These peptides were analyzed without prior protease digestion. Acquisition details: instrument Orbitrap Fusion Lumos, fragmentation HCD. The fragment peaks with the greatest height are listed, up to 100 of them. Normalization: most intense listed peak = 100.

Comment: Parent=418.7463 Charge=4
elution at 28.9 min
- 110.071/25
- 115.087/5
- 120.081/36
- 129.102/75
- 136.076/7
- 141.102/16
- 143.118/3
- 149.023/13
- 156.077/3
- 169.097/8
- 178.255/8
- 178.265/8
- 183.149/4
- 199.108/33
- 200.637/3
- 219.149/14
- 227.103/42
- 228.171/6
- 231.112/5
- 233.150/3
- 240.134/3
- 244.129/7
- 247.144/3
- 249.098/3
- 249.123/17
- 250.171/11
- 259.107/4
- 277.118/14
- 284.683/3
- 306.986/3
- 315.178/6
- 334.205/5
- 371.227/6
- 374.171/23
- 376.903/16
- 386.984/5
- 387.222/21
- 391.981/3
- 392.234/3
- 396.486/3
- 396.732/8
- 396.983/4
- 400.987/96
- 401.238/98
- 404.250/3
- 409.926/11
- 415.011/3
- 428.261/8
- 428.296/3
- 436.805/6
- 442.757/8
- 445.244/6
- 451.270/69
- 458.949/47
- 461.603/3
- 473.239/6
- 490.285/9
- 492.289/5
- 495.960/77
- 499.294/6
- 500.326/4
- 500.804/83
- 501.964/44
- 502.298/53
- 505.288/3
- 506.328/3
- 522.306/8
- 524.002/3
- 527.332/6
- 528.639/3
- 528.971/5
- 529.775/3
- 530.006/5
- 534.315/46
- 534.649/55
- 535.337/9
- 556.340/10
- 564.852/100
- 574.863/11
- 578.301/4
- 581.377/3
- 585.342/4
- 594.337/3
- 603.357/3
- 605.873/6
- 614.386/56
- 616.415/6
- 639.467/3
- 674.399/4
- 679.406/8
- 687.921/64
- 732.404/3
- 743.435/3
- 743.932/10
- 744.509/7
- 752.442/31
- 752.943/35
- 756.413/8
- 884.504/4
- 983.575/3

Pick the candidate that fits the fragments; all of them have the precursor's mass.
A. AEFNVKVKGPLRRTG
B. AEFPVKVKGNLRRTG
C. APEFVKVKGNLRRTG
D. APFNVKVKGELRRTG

Pick C, APEFVKVKGNLRRTG. Compare the matched b and y ions: 2 for A, 10 for B, 14 for C and 5 for D.

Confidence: 99%
Assigned peaks: 564.852 y10(2+) | 401.238 y14(4+)+i | 400.987 y14(4+) | 500.804 y9(2+) | 451.270 y8(2+) | 687.921 y12(2+) | 614.386 y11(2+) | 534.649 y14(3+)+i | 502.298 y13(3+)+i | 458.949 y12(3+) | 534.315 y14(3+) | 501.964 y13(3+) | 227.103 internal PE | 120.081 immonium F | 752.943 y13(2+)+i | 199.108 internal PE-CO | 752.442 y13(2+) | 374.171 internal PEF | 387.222 y7(2+) | 249.123 internal EF-CO | 376.903 y10(3+) | 141.102 a2 | 277.118 internal EF | 219.149 internal FV-CO | 409.926 y11(3+) | 743.932 y13-NH3(2+) | 556.340 y10-NH3(2+) | 442.757 y8-NH3(2+) | 679.406 y12-NH3(2+) | 169.097 b2 | 756.413 y7-NH3 | 473.239 internal PEFV | 228.171 internal VK | 605.873 y11-NH3(2+) | 315.178 y3-H2O | 334.205 y9(3+) | 492.289 y9-NH3(2+) | 585.342 y5-NH3 | 259.107 internal EF-H2O | 884.504 y8-NH3 | 247.144 internal FV | 983.575 y9-NH3 | 743.435 y13-H2O(2+)
Looks chimeric with: ASRIVFEKKLRIKS [z=4] - 428.261 b4 | 527.332 b5 | 616.415 y5 | 674.399 b6 | 744.509 y6